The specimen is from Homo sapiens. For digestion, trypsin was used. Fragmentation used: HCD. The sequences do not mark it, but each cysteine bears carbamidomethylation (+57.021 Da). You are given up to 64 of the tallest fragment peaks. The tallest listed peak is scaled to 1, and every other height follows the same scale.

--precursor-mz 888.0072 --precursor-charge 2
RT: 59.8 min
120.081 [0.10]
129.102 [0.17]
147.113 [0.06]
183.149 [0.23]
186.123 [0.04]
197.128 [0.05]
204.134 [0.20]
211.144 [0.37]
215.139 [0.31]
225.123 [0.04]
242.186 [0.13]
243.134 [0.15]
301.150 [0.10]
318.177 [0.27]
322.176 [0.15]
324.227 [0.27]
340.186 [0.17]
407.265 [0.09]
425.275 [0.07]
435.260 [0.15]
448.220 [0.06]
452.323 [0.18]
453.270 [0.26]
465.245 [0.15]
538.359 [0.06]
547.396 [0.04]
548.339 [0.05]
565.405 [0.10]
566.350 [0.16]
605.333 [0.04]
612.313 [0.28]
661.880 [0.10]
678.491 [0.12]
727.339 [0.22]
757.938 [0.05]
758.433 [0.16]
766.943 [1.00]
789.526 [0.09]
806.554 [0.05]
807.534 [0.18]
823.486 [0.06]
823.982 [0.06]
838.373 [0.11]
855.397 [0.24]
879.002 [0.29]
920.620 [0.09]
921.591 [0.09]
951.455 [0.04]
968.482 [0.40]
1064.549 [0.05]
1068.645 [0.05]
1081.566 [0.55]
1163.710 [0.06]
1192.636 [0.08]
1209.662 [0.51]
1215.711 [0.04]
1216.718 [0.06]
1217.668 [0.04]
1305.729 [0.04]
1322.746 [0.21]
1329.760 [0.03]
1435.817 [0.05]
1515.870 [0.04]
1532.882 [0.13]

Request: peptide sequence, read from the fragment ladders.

Charge 2+ and m/z 888.0072 put the neutral mass of the precursor at 1774.000 Da.

From the C-terminus, the y series, with water plus one proton (19.018) as its origin:
y1 147.113: +128.095 = K
y2 204.134: +57.021 = G
y3 318.177: +114.043 = N
y4 465.245: +147.068 = F
y5 612.313: +147.068 = F
y6 727.339: +115.026 = D
y7 855.397: +128.058 = Q
y8 968.482: +113.085 = L/I
y9 1081.566: +113.084 = L/I
y10 1209.662: +128.096 = K
From the last y ion up to MH+: 565.35 = residues not identified by this step

b-ion ladder, read starting at the N-terminus, from a single proton (1.007):
b2 211.144: +210.137 = possibly L/I + P (order not shown)
b ion 920.620: +709.476 = residues not identified by this step
b ion 1163.710: +243.090 = possibly D + Q, or E + N, or G + W (order not shown)

Across the two ladders, b 211.144 to the complement of y 1209.662: 355.21 = residues not identified by this step

Combined: [gap 210.137][gap 355.21]KLLQDFFNGK. These steps give only the mass of each gap. Any L could be I.

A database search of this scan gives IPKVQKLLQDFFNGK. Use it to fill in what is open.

210.137 Da is IP, whose residues add up to 210.137.
355.21 Da is KVQ, whose residues add up to 355.222.
Whole peptide: calculated 1774.014 Da, measured 1774.000.

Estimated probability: 90%
Marked peaks: {"120.081": "Imm-F", "129.102": "y1-18", "147.113": "y1", "183.149": "a2", "186.123": "y2-18", "204.134": "y2", "211.144": "b2", "242.186": "int KL", "301.150": "y3-17", "318.177": "y3", "448.220": "y4-17", "465.245": "y4", "605.333": "y10^2+", "612.313": "y5", "727.339": "y6", "789.526": "b7-18", "838.373": "y7-17", "855.397": "y7", "879.002": "parent-18^2+", "920.620": "b8", "951.455": "y8-17", "968.482": "y8", "1064.549": "y9-17", "1081.566": "y9", "1163.710": "b10", "1192.636": "y10-17", "1209.662": "y10"}